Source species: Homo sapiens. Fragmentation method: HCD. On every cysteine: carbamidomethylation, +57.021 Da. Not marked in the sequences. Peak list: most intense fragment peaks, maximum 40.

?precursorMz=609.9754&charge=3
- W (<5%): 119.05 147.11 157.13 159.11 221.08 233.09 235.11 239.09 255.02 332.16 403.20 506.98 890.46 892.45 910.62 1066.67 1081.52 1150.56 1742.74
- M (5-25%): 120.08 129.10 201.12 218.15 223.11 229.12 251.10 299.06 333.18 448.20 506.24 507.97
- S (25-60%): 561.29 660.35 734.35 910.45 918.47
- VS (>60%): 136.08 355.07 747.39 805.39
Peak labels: 120.08 -> F immonium; 129.10 -> y1-H2O; 136.08 -> Y immonium; 147.11 -> y1; 201.12 -> y2-NH3; 218.15 -> y2; 223.11 -> int YS-CO; 229.12 -> int DI; 233.09 -> int YS-H2O; 235.11 -> int SF; 251.10 -> int YS; 333.18 -> y3; 403.20 -> b7++; 448.20 -> y4; 506.24 -> b4; 561.29 -> y5; 660.35 -> y6; 734.35 -> b6; 747.39 -> y7; 805.39 -> b7; 892.45 -> y8-H2O; 910.45 -> y8; 918.47 -> b8; 1150.56 -> b10-H2O
Likeliest peptide: RSFDIDAIYSVIDDAK (confident)
Precursor error: -0.4 ppm
Matched intensity: 80%
Species: Homo sapiens
Order not shown by the fragments: R1-D4, I5-D6